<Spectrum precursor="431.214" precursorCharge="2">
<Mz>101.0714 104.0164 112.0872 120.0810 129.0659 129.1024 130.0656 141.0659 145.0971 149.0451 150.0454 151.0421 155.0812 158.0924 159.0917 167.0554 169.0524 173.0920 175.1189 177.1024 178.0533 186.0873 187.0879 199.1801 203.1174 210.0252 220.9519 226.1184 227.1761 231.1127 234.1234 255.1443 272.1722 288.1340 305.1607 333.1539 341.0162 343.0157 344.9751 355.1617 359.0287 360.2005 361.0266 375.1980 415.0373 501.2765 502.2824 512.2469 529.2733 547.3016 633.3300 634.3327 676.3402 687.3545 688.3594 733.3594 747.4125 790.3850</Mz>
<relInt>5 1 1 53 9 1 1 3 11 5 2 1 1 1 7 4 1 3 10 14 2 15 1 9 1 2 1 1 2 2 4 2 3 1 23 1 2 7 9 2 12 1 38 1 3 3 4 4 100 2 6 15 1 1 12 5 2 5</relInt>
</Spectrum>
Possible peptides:
1) AGGFPGAER - 0.99
PTMs: none
Bond coverage: 6 of 8
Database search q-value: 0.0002
Observed mass: 860.413 Da
Residues the ladder does not order: P5-G6, A7-E8
Marked peaks: 101.0714 a2, 112.0872 R-17 immonium, 120.0810 F immonium, 129.0659 b2, 155.0812 int(PG), 158.0924 a3, 175.1189 y1, 186.0873 b3, 226.1184 int(PGA), 305.1607 a4, 333.1539 b4, 355.1617 int(PGAE), 375.1980 y3, 512.2469 y5-17, 529.2733 y5, 676.3402 y6, 733.3594 y7, 790.3850 y8

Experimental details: The proteins were cleaved with trypsin. Measurements were performed with Orbitrap Fusion as the instrument. Fragment m/z values are singly charged equivalents where a charge could be assigned, and as recorded otherwise.